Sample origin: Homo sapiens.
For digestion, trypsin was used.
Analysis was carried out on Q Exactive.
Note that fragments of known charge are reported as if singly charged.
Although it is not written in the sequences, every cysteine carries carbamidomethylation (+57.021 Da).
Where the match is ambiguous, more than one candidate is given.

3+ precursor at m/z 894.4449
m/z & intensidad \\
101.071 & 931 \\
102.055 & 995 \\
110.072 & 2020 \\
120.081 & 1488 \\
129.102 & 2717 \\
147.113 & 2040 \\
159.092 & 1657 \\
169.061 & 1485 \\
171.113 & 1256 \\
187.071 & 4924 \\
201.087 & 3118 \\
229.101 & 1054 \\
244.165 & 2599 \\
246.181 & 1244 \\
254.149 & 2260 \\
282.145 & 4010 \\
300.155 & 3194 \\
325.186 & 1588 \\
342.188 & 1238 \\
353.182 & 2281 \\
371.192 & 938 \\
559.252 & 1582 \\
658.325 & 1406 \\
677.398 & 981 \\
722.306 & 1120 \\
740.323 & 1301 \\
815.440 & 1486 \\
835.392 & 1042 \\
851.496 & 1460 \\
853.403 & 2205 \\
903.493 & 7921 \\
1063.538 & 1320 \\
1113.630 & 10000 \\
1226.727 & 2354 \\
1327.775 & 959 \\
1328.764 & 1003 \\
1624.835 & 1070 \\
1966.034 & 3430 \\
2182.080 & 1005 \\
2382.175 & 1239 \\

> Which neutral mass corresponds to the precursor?
Using (m/z − 1.00728) × 3, the mass is 2680.313 Da.

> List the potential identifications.
EGLAESEPMICHTLPLPEGFQVVK
Match probability: 0.99

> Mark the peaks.
147.11 -> y1+, 246.18 -> y2+, 677.40 -> y6+, 903.49 -> y8+, 1113.63 -> y10+, 1966.03 -> y17+, 2382.18 -> y21+, 187.07 -> b2+, 300.16 -> b3+, 371.19 -> b4+, 129.10 -> y1-H2O+, 169.06 -> b2-H2O+, 282.15 -> b3-H2O+, 353.18 -> b4-H2O+, 102.06 -> a1+, 171.11 -> internal GL, 201.09 -> internal AE, 229.10 -> internal PM, 559.25 -> internal PEGFQ, 740.32 -> internal PMICHT, 101.07 -> imm Q, 110.07 -> imm H, 120.08 -> imm F